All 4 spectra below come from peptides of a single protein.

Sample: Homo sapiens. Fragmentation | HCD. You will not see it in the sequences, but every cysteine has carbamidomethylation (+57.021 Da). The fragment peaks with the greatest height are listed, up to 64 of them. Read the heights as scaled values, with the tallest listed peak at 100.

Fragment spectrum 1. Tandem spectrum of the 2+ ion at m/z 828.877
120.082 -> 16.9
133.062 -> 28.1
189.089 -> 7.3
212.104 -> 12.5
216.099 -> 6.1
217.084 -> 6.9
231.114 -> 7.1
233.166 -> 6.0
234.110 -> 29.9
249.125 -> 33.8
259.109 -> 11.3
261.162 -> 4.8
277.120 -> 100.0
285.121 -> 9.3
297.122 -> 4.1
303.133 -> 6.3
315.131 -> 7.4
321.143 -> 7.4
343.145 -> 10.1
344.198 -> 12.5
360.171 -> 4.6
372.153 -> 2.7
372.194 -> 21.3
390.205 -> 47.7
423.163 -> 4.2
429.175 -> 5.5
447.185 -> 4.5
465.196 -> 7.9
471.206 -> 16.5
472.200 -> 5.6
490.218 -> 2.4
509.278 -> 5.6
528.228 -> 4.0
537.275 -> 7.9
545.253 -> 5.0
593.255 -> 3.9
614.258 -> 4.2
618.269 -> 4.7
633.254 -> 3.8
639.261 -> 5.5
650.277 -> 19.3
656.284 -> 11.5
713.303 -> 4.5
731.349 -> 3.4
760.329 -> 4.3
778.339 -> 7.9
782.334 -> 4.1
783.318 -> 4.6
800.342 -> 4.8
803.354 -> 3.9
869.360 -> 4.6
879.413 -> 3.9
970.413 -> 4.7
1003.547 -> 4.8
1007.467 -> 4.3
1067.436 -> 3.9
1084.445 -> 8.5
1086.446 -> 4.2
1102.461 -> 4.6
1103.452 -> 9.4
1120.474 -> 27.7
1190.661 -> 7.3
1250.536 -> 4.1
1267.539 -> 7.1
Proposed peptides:
* EFIFPNMQGQGSSTN [0.99]
Explained peaks: 120.082 is Imm-F, 133.062 is y1, 189.089 is internal ST, 212.104 is internal PN, 216.099 is y2-H2O, 217.084 is y2-NH3, 233.166 is internal FI-CO, 234.110 is y2, 249.125 is a2, 259.109 is b2-H2O, 261.162 is internal FI, 277.120 is b2, 303.133 is y3-H2O, 321.143 is y3, 343.145 is internal PNM, 372.194 is b3-H2O, 390.205 is b3, 447.185 is y5-H2O, 465.196 is y5, 471.206 is internal PNMQ, 490.218 is internal FPNM, 509.278 is a4, 528.228 is internal PNMQG, 537.275 is b4, 593.255 is y6, 633.254 is y7-NH3, 650.277 is y7, 656.284 is internal PNMQGQ, 731.349 is b6-NH3, 760.329 is y8-H2O, 778.339 is y8, 879.413 is b7, 1007.467 is b8, 1102.461 is y11-H2O, 1103.452 is y11-NH3, 1120.474 is y11, 1267.539 is y12

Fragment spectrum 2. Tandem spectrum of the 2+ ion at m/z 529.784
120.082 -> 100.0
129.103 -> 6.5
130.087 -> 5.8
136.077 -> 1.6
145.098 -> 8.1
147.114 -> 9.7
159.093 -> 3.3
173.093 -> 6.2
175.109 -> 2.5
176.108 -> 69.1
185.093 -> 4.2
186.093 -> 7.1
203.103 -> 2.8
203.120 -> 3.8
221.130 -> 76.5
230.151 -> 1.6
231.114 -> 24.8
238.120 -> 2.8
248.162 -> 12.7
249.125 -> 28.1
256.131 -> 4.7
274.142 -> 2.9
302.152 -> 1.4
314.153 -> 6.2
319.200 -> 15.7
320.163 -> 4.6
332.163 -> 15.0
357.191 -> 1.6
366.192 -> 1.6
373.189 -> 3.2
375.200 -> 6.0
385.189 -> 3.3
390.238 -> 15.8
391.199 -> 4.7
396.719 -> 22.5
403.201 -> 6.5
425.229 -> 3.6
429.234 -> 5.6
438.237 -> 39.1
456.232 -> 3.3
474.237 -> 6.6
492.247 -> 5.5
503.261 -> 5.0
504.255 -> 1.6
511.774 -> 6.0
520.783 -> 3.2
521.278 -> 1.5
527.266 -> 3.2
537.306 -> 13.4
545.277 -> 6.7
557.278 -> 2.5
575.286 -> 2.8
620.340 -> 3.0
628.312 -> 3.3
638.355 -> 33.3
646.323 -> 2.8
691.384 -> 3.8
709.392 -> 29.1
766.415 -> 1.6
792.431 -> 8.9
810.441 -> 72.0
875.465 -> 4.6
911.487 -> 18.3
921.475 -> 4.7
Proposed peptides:
* FTTATFAATK [0.99]
Explained peaks: 120.082 is Imm-F, 129.103 is y1-H2O, 130.087 is y1-NH3, 145.098 is internal TA-CO, 147.114 is y1, 173.093 is internal TA, 175.109 is internal TT-CO, 185.093 is internal TT-H2O, 203.103 is internal TT, 221.130 is a2, 230.151 is y2-H2O, 231.114 is b2-H2O, 248.162 is y2, 249.125 is b2, 256.131 is internal TTA-H2O, 274.142 is internal TTA, 302.152 is internal ATF-H2O, 319.200 is y3, 320.163 is internal ATF, 332.163 is b3-H2O, 390.238 is y4, 391.199 is internal ATFA, 396.719 is y8-H2O++, 403.201 is b4-H2O, 520.783 is precursor-H2O++, 537.306 is y5, 620.340 is y6-H2O, 638.355 is y6, 691.384 is y7-H2O, 709.392 is y7, 792.431 is y8-H2O, 810.441 is y8, 911.487 is y9

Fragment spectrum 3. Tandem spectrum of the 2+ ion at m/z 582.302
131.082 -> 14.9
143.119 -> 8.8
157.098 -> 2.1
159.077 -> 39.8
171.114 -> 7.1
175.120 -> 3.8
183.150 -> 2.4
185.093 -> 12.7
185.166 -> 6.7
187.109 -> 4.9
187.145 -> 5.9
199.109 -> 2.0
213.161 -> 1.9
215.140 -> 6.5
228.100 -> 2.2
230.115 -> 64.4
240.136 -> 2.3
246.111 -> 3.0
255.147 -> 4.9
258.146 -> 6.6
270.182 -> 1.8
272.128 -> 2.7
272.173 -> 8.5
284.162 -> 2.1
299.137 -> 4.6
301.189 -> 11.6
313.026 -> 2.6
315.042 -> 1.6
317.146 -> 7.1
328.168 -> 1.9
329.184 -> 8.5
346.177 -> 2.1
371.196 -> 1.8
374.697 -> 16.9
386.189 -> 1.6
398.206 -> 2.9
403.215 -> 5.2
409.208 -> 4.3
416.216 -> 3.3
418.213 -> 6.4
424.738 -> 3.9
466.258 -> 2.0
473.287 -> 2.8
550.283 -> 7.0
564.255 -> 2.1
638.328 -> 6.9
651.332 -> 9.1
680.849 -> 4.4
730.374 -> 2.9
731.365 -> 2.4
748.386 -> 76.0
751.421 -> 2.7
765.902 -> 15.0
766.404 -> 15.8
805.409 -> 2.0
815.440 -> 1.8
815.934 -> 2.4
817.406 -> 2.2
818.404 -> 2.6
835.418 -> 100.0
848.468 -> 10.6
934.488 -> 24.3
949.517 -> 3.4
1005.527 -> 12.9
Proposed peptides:
* SAAVSPTFMPR [0.99]
Explained peaks: 131.082 is a2, 143.119 is internal AV-CO, 157.098 is internal SP-CO, 159.077 is b2, 171.114 is internal AV, 175.120 is y1, 185.093 is internal SP, 187.109 is internal VS, 199.109 is internal PT, 230.115 is b3, 240.136 is internal AVS-H2O, 255.147 is y2-NH3, 258.146 is internal AVS, 272.173 is y2, 284.162 is internal VSP, 301.189 is a4, 328.168 is internal PTF-H2O, 329.184 is b4, 346.177 is internal PTF, 374.697 is y6++, 386.189 is y3-NH3, 398.206 is b5-H2O, 403.215 is y3, 409.208 is y7-H2O++, 416.216 is b5, 418.213 is y7++, 550.283 is y4, 651.332 is y5, 730.374 is y6-H2O, 731.365 is y6-NH3, 748.386 is y6, 817.406 is y7-H2O, 835.418 is y7, 934.488 is y8, 1005.527 is y9

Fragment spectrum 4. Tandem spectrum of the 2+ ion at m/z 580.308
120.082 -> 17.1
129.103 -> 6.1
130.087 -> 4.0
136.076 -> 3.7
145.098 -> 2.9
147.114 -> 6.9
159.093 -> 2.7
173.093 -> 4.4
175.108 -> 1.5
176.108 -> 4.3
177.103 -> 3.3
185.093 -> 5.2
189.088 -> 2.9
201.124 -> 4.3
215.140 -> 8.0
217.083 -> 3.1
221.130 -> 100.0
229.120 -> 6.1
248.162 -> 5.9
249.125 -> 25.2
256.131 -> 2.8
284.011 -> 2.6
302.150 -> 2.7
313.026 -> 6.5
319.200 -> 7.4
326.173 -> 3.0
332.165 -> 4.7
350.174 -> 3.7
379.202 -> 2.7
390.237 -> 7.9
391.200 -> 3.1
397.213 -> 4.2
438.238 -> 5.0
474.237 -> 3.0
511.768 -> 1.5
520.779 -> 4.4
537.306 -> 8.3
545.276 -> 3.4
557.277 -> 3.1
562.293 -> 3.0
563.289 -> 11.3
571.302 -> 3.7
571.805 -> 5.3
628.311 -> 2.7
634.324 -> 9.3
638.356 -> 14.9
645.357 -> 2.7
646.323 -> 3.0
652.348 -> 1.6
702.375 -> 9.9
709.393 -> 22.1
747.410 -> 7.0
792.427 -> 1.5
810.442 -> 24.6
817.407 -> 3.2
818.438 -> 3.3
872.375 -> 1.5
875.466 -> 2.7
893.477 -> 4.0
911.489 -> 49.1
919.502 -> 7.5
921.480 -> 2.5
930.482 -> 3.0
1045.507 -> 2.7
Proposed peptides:
* TFTTATFAATK [0.99]
Explained peaks: 120.082 is Imm-F, 129.103 is y1-H2O, 130.087 is y1-NH3, 145.098 is internal TA-CO, 147.114 is y1, 173.093 is internal TA, 221.130 is a2, 248.162 is y2, 249.125 is b2, 319.200 is y3, 332.165 is b3-H2O, 350.174 is b3, 390.237 is y4, 391.200 is internal ATFA, 397.213 is y8-NH3++, 520.779 is y10-H2O++, 537.306 is y5, 571.302 is precursor-H2O++, 638.356 is y6, 709.393 is y7, 792.427 is y8-H2O, 810.442 is y8, 893.477 is y9-H2O, 911.489 is y9

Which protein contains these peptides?
Protein Tob1 (TOB1, P50616).

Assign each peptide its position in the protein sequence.
SAAVSPTFMPR (160-170), TFTTATFAATK (176-186), FTTATFAATK (177-186), EFIFPNMQGQGSSTN (273-287).

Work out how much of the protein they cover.
The peptides include 37 of the 345 residues of the protein (11%).